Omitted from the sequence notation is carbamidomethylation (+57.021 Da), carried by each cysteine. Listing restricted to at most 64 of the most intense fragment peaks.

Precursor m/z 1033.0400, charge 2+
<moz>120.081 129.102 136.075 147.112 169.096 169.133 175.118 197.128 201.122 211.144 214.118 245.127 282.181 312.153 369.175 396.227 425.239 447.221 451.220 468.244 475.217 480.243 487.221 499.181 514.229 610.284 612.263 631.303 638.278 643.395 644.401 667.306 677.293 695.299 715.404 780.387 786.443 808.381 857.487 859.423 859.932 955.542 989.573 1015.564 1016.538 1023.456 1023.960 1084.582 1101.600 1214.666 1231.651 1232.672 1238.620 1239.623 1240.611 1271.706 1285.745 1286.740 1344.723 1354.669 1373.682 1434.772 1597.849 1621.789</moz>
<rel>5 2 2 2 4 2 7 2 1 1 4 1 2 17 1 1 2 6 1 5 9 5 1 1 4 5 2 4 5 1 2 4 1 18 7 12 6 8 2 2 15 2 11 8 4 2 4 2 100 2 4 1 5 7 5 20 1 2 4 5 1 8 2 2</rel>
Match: (carb)-LPVDYYGIPFAAPTALASR
Match probability: 99%
Chemical formula: C97H145N23O27; Monoisotopic mass: 2064.0680 Da; Precursor mass error: -1.2 ppm; Explained intensity: 61%; Protein: Ubiquitin-associated protein 2 (UBAP2, Q5T6F2); Measured neutral mass: 2064.065 Da; Residues whose order the peaks leave open: L1-D4, G7-I8, P9-F10, P13-S18
Assigned peaks: 175.12 y1; 715.40 y7; 786.44 y8; 857.49 y9; 1101.60 y11; 1271.71 y13; 1434.77 y14; 1597.85 y15; 468.24 b4; 631.30 b5; 245.13 y2-17; 1084.58 y11-17; 129.10 a1; 169.10 internal-AP; 169.13 internal-PV-28; 197.13 internal-PV; 211.14 internal-IP; 312.15 internal-PVD; 475.22 internal-PVDY; 499.18 internal-DYYG; 638.28 internal-PVDYY; 695.30 internal-PVDYYG; 120.08 imm F; 136.08 imm Y

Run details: Sampled organism(s): Homo sapiens. HEK293 protein digest; peptides focused on 7 cm IPG strips (pH 3-10 linear or other gradients), strips cut into pieces, peptides eluted and analysed by LC-MS/MS on a Q Exactive. Digestion enzyme: trypsin. The spectra were recorded with HCD fragmentation.